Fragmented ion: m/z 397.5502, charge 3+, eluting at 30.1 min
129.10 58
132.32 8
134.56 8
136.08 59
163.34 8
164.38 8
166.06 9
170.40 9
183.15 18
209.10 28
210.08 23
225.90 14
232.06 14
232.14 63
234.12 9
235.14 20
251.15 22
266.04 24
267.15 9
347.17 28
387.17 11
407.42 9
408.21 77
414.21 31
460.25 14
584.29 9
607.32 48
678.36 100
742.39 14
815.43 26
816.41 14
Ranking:
1. VYLHAFLDGR	secure, 99%
Mods: none; Elemental formula: C56H83N15O14; Calculated mass: 1189.6244 Da; Precursor error: +3.7 ppm; Cleavages seen: 6 of 9; Order not fixed by the main ion series: V1-L3, G9-R10
Fragment annotation:
136.08  Imm-Y
209.10  internal HA
232.14  y2
235.14  a2
251.15  internal LH
347.17  y3
408.21  y7^2
414.21  internal YLH
460.25  y4
607.32  y5
678.36  y6
815.43  y7

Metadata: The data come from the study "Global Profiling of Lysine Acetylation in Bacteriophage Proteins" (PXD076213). The proteins were cleaved with trypsin. MS instrument: Q Exactive HF | fragmentation: HCD.